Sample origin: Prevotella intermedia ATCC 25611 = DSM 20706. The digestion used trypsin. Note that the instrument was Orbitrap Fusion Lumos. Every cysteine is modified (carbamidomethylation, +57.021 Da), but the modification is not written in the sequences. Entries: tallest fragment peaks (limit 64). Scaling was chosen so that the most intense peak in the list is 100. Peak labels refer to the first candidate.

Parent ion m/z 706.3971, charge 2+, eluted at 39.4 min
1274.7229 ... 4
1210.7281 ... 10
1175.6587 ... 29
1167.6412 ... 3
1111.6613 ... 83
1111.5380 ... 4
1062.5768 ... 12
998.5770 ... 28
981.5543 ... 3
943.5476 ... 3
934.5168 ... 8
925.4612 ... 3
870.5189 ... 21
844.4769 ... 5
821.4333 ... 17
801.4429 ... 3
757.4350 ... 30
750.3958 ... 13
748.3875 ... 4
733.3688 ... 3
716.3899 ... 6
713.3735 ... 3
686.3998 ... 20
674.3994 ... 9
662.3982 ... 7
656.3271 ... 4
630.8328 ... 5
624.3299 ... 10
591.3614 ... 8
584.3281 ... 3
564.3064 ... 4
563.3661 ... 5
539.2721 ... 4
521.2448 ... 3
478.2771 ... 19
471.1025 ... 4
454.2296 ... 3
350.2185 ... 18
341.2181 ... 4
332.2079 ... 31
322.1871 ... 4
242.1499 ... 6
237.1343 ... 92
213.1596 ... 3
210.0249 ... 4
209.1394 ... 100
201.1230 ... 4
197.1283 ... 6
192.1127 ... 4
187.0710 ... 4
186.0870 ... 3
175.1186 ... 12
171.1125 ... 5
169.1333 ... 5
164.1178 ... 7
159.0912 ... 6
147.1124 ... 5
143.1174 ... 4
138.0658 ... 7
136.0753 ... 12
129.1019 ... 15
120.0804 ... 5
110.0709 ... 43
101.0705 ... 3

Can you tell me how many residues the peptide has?
The peptide has 12 residues.

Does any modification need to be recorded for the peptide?
Yes. Modification list: oxidation on M11.

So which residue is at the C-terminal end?
Residue: arginine (R).

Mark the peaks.
101.0705 = imm(Q) | 110.0709 = imm(H) | 120.0804 = imm(F) | 175.1186 = y1 | 209.1394 = a2 | 213.1596 = VI internal | 237.1343 = b2 | 242.1499 = IQ internal | 332.2079 = b3-18 | 341.2181 = VIQ internal | 350.2185 = b3 | 478.2771 = b4 | 563.3661 = a5 | 591.3614 = b5 | 662.3982 = b6 | 674.3994 = precursor-64^2+ | 686.3998 = y6-64 | 733.3688 = y6-17 | 750.3958 = y6 | 757.4350 = y7-64 | 821.4333 = y7 | 870.5189 = y8-64 | 934.5168 = y8 | 998.5770 = y9-64 | 1062.5768 = y9 | 1111.6613 = y10-64 | 1175.6587 = y10 | 1210.7281 = y11-64 | 1274.7229 = y11

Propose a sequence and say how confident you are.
{"HVIQIAPLAFM[Oxidation]R": "99%"}

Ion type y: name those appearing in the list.
y1, y6, y7, y8, y9, y10 and y11.

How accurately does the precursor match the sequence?
The error is -0.7 ppm, given a calculated m/z of 706.3976.

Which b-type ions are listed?
b2, b3, b4, b5 and b6.

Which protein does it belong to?
PhoH-like protein (CTI18_07220, A0A2G8IC93), residues 205 to 216; number of other genes with the same peptide: 11.